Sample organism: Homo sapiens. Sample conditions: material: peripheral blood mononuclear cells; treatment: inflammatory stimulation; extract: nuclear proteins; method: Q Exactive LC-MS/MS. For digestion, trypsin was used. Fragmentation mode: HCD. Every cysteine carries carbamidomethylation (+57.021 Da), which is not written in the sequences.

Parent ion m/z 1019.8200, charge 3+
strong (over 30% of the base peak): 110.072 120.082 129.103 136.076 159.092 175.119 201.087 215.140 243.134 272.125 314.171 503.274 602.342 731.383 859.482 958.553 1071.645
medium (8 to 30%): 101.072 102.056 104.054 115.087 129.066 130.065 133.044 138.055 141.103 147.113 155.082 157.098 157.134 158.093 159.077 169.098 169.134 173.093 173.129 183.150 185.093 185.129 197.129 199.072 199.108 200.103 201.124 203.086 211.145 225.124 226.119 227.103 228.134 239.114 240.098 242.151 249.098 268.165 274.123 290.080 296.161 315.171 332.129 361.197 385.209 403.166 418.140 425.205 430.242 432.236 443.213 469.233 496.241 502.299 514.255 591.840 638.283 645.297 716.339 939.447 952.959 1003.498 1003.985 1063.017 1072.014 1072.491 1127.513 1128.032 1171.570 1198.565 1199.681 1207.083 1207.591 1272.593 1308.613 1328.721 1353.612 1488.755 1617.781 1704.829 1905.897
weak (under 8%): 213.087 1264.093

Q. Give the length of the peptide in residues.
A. Length: 27 residues.

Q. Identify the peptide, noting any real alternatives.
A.
1. ELAEAMAAQHTAESECEQLVKEVAAWR 0.99

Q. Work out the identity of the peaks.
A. a2 at 215.140, y7 at 859.482, y6 at 731.383, y8 at 958.553, internal-AE at 201.087, y5 at 602.342, y1 at 175.119, Imm-H at 110.072, internal-AEA at 272.125, b2 at 243.134, y4 at 503.274, Imm-W at 159.092, y9 at 1071.645, b3 at 314.171, b4-H2O at 425.205, y18^2 at 1072.014, b5-H2O at 496.241, a1 at 102.056, b3-H2O at 296.161, y3 at 432.236, y17^2 at 1003.498, Imm-Q at 101.072, internal-TA-H2O at 155.082, y21^2 isotope at 1207.591, b2-H2O at 225.124, b5 at 514.255, y2 at 361.197, y18-H2O^2 at 1063.017, internal-HT at 239.114, internal-LA at 185.129, y10 at 1199.681, y12 at 1488.755, internal-LAEA at 385.209, internal-AMA at 274.123, Imm-C(cam) at 133.044, y20^2 at 1171.570, y21^2 at 1207.083, internal-TA at 173.093, internal-AM at 203.086, y16^2 at 952.959, internal-EC at 290.080, internal-LA-CO at 157.134, b6 at 645.297, internal-AEAM at 403.166, y11 at 1328.721, internal-QL at 242.151, y14 at 1704.829, internal-CEQ at 418.140, b4 at 443.213, y22^2 at 1272.593, b7 at 716.339, y7^2 at 430.242, y1-NH3 at 158.093, y10-NH3^2 at 591.840, y19-NH3^2 at 1127.513, y21-NH3^2 at 1198.565, y13 at 1617.781, Imm-M at 104.054, internal-EAM at 332.129, b13 at 1353.612, internal-AQ at 200.103, y22-NH3^2 at 1264.093

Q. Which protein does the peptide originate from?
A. Nuclear mitotic apparatus protein 1 (NUMA1, Q14980), residues 788 to 814.